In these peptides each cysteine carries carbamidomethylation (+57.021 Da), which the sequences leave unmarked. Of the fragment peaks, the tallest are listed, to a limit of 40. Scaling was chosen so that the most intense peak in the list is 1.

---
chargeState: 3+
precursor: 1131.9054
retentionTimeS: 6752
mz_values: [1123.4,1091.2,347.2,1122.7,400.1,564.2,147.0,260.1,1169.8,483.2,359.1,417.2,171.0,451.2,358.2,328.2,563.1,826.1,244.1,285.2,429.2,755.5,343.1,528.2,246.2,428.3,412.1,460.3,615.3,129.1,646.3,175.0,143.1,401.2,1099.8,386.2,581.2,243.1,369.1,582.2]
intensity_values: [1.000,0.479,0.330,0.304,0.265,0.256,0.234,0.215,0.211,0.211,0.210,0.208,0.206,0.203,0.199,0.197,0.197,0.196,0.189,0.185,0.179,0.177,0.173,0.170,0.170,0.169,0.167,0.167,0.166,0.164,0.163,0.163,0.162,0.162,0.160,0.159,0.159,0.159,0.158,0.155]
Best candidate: VANDQSIDLVVDANTVAYNSSDVKDITADVLK via the M+1 peak
Certainty: possible, 60%
Next best: VANDQSIDLVVDAN(+0.98)TVAYNSSDVKDITADVLK (unlikely, 10%); VANDQSIDLVVDANTVAYN(+0.98)SSDVKDITADVLK (unlikely, 10%)
Measured neutral mass: 3392.694 Da (M+1 peak)
Marked peaks under the best match: 147.0 y1 | 260.1 y2 | 359.1 y3 | 646.3 y6 | 1169.8 y22 2+ | 171.0 b2 | 285.2 b3 | 400.1 b4 | 528.2 b5 | 615.3 b6 | 129.1 y1-H2O | 243.1 y2-NH3 | 143.1 a2 or b3 2+

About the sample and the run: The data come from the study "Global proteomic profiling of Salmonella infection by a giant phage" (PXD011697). The specimen is from Salmonella phage SPN3US. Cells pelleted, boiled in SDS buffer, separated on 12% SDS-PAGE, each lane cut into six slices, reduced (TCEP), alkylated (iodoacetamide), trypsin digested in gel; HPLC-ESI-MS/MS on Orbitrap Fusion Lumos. Sample conditions: material: cells; medium: M9CA medium with glucose. Protein cleavage by trypsin. Instrument for these spectra: Orbitrap Fusion Lumos. Expect fragment mass errors of up to 0.5 m/z.